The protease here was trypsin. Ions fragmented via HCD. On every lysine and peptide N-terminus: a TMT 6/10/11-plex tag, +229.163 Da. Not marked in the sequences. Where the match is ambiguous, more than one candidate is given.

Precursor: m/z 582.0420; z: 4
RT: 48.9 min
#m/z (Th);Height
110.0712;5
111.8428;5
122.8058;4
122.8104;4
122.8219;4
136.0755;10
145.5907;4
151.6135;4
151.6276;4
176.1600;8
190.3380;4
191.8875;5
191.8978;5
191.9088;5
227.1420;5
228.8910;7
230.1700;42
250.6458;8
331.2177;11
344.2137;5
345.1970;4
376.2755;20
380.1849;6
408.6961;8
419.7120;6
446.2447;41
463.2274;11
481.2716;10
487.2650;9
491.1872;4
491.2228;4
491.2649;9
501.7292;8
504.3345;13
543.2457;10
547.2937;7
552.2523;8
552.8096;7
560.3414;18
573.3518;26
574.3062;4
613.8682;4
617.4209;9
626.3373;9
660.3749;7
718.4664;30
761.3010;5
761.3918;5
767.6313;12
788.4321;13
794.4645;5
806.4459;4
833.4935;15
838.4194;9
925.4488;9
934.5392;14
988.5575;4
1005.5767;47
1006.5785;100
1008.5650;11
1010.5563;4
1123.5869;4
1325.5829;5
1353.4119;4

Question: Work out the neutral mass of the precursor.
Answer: Using (m/z − 1.00728) × 4, the mass is 2324.139 Da.

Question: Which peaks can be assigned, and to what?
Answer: H immonium = 110.0712 | Y immonium = 136.0755 | tag ion = 230.1700 | b1 = 344.2137 | b4²⁺ = 380.1849 | b5²⁺ = 408.6961 | y8²⁺ = 419.7120 | y9²⁺ = 463.2274 | b2 = 481.2716 | b7²⁺ = 501.7292 | b8-H2O²⁺ = 543.2457 | b8²⁺ = 552.2523 | y6 = 626.3373 | y8 = 838.4194 | y9 = 925.4488 | y11 = 1123.5869

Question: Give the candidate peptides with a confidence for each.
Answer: NHYDGADTVVVSPDHGGVTR (firm, 99%)

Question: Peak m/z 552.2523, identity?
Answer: The annotation at m/z 552.2523 is b8²⁺, which stands for the first 8 residues (NHYDGADT), charge 2+.

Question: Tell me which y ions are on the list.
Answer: y6, y8, y9 and y11.

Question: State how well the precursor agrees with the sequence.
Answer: Calculated m/z 582.0410 implies an error of +1.7 ppm.

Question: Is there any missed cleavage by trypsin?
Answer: No missed cleavages.